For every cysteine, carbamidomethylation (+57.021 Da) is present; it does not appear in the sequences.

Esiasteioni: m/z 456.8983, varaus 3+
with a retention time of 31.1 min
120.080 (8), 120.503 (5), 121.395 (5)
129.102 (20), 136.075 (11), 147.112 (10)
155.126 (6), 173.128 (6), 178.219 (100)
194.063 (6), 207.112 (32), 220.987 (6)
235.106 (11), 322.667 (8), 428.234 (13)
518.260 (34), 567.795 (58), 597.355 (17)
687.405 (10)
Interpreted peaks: y4 at 687.405; y7^2+ +CST at 518.260; y8^2+ +V at 567.795; b2 +SF at 235.106; y3-NH3 at 428.234; a2 at 207.112; immonium F at 120.080
Sequence: SFVCSTK[+114.0429]NRR
Estimated confidence: highly likely
Modifications: a diglycine remnant of ubiquitin on K7 | Elemental formula: C55H93N21O18S | Theoretical neutral mass: 1367.6728 Da | Intensity explained: 45% | Cleavages seen: 3 of 9 | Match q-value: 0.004 | Taxon: Homo sapiens | Measured neutral mass: 1367.673 Da

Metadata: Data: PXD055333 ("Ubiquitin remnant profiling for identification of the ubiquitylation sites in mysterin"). The material is from Homo sapiens. Sample details: strain: HEK293T; material: cells; genotype: mysterin ATPase mutant (K2426A/K2775A) overexpression; extract: K-ε-GG ubiquitin remnant peptide enrichment. Cleaved with trypsin. Instrument and fragmentation method: Orbitrap Fusion Lumos, HCD.